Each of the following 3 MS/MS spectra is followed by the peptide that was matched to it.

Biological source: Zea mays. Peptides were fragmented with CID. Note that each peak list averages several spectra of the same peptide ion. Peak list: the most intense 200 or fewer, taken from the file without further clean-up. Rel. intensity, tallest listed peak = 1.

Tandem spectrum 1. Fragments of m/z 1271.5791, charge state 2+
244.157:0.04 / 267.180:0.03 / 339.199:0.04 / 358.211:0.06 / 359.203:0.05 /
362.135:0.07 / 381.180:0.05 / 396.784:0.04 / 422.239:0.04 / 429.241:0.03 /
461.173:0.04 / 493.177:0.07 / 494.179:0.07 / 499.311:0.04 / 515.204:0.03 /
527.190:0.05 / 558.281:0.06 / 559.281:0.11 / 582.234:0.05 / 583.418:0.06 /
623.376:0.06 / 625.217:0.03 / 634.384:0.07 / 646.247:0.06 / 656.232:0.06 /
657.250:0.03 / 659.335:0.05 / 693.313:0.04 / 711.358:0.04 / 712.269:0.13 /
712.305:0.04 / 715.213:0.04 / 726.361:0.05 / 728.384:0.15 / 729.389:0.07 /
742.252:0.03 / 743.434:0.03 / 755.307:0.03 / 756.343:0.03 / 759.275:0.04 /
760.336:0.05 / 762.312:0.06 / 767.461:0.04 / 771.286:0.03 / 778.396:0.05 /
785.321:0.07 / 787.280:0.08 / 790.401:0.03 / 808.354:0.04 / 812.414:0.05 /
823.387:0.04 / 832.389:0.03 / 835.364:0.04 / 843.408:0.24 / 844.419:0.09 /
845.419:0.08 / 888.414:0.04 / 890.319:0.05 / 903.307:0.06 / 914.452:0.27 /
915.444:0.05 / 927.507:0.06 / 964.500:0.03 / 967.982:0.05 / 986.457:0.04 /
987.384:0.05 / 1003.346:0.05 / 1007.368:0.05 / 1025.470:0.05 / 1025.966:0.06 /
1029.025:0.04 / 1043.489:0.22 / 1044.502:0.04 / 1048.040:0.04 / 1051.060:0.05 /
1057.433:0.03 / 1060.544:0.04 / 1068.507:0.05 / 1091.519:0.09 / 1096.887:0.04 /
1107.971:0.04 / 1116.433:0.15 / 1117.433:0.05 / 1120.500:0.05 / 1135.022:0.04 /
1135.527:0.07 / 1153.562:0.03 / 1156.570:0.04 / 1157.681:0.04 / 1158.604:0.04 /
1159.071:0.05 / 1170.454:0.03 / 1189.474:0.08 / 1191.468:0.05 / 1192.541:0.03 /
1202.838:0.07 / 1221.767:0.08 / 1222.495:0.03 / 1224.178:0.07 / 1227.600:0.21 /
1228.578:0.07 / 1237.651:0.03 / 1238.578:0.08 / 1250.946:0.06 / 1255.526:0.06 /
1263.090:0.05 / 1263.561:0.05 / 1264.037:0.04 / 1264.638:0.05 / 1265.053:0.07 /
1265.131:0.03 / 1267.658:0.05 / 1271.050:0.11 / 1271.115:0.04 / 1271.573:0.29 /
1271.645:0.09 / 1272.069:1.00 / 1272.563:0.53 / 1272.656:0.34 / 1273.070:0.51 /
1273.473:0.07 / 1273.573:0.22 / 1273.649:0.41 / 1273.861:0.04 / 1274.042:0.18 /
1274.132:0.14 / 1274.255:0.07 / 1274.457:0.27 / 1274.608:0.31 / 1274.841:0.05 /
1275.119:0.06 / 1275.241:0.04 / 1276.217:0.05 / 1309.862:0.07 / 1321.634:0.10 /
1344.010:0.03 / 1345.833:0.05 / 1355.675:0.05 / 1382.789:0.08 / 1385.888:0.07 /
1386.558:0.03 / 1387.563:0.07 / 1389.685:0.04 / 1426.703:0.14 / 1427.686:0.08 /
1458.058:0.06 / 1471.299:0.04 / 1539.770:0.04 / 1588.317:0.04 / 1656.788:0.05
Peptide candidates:
1) TMEMMYTDIAQALEAN(deam)GIEANPK [high]
Formula: C107H172N26O39S3 | Protein: Phospholipase D alpha 1 (PLD1, Q43270) | Position in protein: 596-618 | Protein's organism: Zea mays
Assigned peaks:
244.157 y2
358.211 y3
429.241 y4
558.281 y5
728.384 y7
843.408 y8
914.452 y9
1043.489 y10
1156.570 y11
1227.600 y12
1355.675 y13
1426.703 y14
1539.770 y15
1025.470 y19++
362.135 b3
493.177 b4
787.280 b6
1003.346 b8
1116.433 b9
1386.558 b12
711.358 y7-NH3
759.275 a6
1271.573 precursor++
527.190 internal MMYT
729.389 y7 iso1
844.419 y8 iso1
845.419 y8 iso2
915.444 y9 iso1
1025.966 y19++ iso1
1044.502 y10 iso1
1117.433 b9 iso1
1427.686 y14 iso1

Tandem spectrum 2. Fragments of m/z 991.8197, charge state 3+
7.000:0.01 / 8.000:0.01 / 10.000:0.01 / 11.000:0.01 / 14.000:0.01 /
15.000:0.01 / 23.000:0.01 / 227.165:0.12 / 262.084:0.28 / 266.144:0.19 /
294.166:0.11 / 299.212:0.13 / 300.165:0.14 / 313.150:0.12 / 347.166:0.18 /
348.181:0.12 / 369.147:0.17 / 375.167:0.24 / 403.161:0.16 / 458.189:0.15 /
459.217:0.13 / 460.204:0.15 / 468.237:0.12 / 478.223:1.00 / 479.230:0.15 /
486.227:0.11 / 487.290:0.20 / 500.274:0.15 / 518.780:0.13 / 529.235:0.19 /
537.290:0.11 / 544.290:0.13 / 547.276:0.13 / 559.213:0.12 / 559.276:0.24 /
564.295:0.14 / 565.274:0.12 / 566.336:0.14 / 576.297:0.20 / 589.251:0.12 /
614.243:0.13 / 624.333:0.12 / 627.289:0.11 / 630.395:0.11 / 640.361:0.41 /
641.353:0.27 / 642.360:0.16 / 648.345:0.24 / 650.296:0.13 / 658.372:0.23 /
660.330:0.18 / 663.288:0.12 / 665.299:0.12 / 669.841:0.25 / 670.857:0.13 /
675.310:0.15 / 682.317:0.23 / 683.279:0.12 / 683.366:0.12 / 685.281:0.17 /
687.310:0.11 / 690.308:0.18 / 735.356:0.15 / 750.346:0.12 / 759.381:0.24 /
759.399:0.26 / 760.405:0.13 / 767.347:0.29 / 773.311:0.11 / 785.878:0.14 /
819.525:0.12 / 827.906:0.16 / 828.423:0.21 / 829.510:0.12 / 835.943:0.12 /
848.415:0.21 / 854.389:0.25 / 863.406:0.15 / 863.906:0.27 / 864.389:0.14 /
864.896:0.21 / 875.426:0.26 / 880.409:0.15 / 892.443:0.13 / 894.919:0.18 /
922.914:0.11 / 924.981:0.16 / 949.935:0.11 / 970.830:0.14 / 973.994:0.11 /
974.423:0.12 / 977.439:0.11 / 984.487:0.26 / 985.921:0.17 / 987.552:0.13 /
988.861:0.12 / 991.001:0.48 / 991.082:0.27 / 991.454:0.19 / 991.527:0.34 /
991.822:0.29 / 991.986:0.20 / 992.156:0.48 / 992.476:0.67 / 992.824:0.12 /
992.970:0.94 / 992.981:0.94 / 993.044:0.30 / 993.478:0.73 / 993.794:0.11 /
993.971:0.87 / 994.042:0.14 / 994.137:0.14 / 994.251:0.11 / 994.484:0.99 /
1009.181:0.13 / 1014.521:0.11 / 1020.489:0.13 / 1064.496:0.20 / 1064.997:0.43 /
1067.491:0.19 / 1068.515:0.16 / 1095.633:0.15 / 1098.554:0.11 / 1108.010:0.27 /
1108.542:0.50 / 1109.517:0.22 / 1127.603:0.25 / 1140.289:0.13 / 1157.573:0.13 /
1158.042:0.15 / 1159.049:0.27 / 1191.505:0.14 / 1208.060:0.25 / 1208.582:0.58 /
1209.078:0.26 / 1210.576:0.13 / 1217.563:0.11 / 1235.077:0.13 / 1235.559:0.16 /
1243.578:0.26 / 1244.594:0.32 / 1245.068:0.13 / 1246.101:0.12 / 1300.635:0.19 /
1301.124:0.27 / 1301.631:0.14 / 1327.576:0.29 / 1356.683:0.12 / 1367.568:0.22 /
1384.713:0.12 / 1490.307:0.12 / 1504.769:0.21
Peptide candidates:
1) TC(cam)IIATVSPSVHC(cam)LEETLSTLDYAHR [fairly high]
Formula: C127H205N35O43S2
Assigned peaks:
875.426 y7
854.389 y14++
922.914 y15++
1064.496 y18++
1108.010 y19++
1157.573 y20++
1208.060 y21++
1243.578 y22++
1356.683 y24++
262.084 b2
375.167 b3
559.276 b5
660.330 b6
759.399 b7
949.935 b17++
294.166 y2-H2O
529.235 y4-NH3
1235.077 y22-NH3++
828.423 b8-H2O
347.166 a3
760.405 b7 iso1
1064.997 y18++ iso1
1235.559 y22-NH3++ iso1

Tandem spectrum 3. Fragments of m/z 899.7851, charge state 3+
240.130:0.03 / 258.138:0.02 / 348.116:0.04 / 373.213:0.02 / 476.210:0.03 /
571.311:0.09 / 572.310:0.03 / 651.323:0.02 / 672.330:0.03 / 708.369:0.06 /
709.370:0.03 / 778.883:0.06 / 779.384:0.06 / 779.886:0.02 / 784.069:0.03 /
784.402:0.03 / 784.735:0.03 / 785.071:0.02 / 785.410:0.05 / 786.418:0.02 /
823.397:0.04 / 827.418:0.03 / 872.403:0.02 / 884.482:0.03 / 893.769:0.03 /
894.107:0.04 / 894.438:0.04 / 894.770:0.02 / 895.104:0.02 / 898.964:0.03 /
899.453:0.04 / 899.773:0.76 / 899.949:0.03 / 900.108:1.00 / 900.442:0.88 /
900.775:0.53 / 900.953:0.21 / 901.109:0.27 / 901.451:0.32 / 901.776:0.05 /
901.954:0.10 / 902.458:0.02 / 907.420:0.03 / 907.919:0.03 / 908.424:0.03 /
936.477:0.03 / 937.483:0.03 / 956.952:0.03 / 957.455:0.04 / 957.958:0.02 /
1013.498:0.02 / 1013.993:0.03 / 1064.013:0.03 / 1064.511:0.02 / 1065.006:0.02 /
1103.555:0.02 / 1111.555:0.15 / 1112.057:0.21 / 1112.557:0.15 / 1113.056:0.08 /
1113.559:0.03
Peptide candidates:
1) SMEKPVIVATNMLESMIDHPTPTR [fairly high]
Formula: C115H193N31O37S3
Assigned peaks:
373.213 y3
571.311 y5
708.369 y6
823.397 y7
936.477 y8
907.420 y16++
956.952 y17++
1013.498 y18++
1111.555 y20++
784.069 y21+++
348.116 b3
476.210 b4
672.330 b6
785.410 b7
884.482 b8
651.323 b12++
1064.013 b19++
893.769 precursor-H2O+++
899.773 precursor+++
240.130 internal EK-H2O
258.138 internal EK
572.310 y5 iso1
709.370 y6 iso1
784.402 y21+++ iso1
784.735 y21+++ iso2
785.071 y21+++ iso3
786.418 b7 iso1
894.107 precursor-H2O+++ iso1
894.438 precursor-H2O+++ iso2
894.770 precursor-H2O+++ iso3
900.108 precursor+++ iso1
900.442 precursor+++ iso2
900.775 precursor+++ iso3
907.919 y16++ iso1
908.424 y16++ iso2
937.483 y8 iso1
957.455 y17++ iso1
957.958 y17++ iso2
1013.993 y18++ iso1
1064.511 b19++ iso1
1065.006 b19++ iso2
1112.057 y20++ iso1
1112.557 y20++ iso2
1113.056 y20++ iso3